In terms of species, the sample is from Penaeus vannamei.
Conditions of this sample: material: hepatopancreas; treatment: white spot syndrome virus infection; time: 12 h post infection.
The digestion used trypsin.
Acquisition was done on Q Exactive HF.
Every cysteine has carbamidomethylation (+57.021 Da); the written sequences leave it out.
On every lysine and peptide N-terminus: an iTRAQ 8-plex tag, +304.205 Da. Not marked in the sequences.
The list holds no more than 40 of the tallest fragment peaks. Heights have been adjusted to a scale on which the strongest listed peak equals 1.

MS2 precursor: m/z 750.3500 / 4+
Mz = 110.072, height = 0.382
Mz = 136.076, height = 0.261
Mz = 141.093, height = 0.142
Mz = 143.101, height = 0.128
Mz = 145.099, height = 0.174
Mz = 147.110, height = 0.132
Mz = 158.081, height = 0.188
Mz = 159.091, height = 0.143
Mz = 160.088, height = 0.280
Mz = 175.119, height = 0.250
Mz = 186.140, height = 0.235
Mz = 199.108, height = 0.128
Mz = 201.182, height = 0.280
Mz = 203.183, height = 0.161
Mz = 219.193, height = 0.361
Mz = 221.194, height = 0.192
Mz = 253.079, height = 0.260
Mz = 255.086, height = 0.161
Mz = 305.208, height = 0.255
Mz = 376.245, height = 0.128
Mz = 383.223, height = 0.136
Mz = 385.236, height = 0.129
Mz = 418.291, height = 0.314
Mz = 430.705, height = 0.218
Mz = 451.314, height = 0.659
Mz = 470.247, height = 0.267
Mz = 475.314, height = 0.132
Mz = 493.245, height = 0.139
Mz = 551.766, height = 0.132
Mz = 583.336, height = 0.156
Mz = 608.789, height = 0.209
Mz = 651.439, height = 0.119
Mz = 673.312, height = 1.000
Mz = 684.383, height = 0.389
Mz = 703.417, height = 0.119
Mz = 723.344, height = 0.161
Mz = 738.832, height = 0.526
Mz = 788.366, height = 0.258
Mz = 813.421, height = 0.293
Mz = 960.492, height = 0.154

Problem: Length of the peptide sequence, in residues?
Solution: Its length is 23 residues.

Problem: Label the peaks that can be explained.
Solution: 175.119 y(1) +R, 470.247 y(4) +SHA, 583.336 y(5) +L, 684.383 y(6) +T, 813.421 y(7) +E, 960.492 y(8) +F, 723.344 b(4), 430.705 b(5)²⁺ +H, 551.766 b(7)²⁺ +LE, 608.789 b(8)²⁺ +N, 673.312 b(9)²⁺ +E, 738.832 b(10)²⁺ +M, 788.366 b(11)²⁺ +V, 110.072 imm. H

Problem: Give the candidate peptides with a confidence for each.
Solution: STDDHLENEMVFDSNFETLSHAR
Estimated confidence: 0.99
Next best: none

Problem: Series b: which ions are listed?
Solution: b4, b5, b7, b8, b9, b10 and b11.